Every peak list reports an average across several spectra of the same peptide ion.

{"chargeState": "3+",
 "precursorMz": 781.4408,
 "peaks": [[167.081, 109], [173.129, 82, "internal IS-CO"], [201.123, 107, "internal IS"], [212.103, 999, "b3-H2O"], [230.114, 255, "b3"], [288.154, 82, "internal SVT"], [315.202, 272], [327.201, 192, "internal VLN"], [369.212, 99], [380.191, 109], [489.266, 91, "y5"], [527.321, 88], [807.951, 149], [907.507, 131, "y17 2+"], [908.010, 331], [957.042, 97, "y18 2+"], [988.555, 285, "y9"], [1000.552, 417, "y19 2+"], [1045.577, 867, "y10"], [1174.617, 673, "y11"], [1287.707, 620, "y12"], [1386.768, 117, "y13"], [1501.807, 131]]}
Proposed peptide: ASAISVTVLNVIEGPVFRPGSKT
Match confidence: fairly high, 90%
Formula: C105H176N28O32
Share of listed intensity explained: 80%
From protein: Desmoglein-1 (DSG1, Q02413)
Location: 369-391
Protein's organism: Homo sapiens

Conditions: This one is from Homo sapiens. Precursor fragmentation: HCD.